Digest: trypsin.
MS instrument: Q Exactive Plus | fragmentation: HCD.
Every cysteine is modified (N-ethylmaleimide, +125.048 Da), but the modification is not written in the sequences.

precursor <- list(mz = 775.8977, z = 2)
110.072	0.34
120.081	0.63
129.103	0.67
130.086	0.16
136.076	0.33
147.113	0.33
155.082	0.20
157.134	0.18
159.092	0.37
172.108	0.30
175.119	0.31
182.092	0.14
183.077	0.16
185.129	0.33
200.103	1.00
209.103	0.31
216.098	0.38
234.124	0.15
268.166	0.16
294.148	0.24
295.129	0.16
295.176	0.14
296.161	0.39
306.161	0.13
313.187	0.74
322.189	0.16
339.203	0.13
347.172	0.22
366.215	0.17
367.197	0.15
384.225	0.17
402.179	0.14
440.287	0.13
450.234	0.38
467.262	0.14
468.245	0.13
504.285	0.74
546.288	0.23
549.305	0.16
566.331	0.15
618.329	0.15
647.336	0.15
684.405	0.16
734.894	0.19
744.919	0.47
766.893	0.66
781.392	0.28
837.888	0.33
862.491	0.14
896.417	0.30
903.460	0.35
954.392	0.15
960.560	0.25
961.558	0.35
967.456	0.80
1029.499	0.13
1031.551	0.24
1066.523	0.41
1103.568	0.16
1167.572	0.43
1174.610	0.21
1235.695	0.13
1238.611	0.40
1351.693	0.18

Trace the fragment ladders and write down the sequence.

Precursor record: m/z 775.8977 | charge 2+ | neutral mass 1549.781 Da.

y-ion series, C-terminus onward, starting at 19.018 (water plus a proton):
y1 147.113: +128.095 = K
y2 294.148: +147.035 = M(+15.99)
y4 504.285: +210.137 = a gap that fits L/I + P (order open)
y5 618.329: +114.044 = N
y6 781.392: +163.063 = Y
y7 896.417: +115.025 = D
y8 967.456: +71.039 = A
y9 1066.523: +99.067 = V
y10 1167.572: +101.049 = T
y11 1238.611: +71.039 = A
y12 1351.693: +113.082 = L/I
How far from the last y ion to MH+? 199.10 = a gap that fits A + Q (order open)

The b ladder begins at 1.007 (a proton) and is read from the N-terminus:
b2 200.103: +199.096 = a gap that fits A + Q (order open)
b3 313.187: +113.084 = L/I
b4 384.225: +71.038 = A

Putting the steps together: {199.096}LATVADYN{210.137}M[+15.9949]K. This is not a full sequence. Leu and Ile weigh the same, so both are written L.

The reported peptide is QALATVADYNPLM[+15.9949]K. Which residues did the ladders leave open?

Gap 199.096 -> QA (199.096)
Gap 210.137 -> PL (210.137)
Peptide mass: 1549.781 Da (calculated).

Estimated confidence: very strong, 99%
Peaks accounted for: 129.103 is y1-H2O, 130.086 is y1-NH3, 136.076 is Imm-Y, 147.113 is y1, 157.134 is internal AL-CO, 172.108 is a2, 182.092 is b2-H2O, 183.077 is b2-NH3, 185.129 is internal AL, 200.103 is b2, 294.148 is y2, 295.176 is b3-H2O, 296.161 is b3-NH3, 313.187 is b3, 366.215 is b4-H2O, 367.197 is b4-NH3, 384.225 is b4, 440.287 is y4-CH4SO, 467.262 is b5-H2O, 468.245 is b5-NH3, 504.285 is y4, 566.331 is b6-H2O, 618.329 is y5, 766.893 is prec-H2O++, 781.392 is y6, 896.417 is y7, 903.460 is y8-CH4SO, 967.456 is y8, 1029.499 is b10-H2O, 1066.523 is y9, 1103.568 is y10-CH4SO, 1167.572 is y10, 1174.610 is y11-CH4SO, 1238.611 is y11, 1351.693 is y12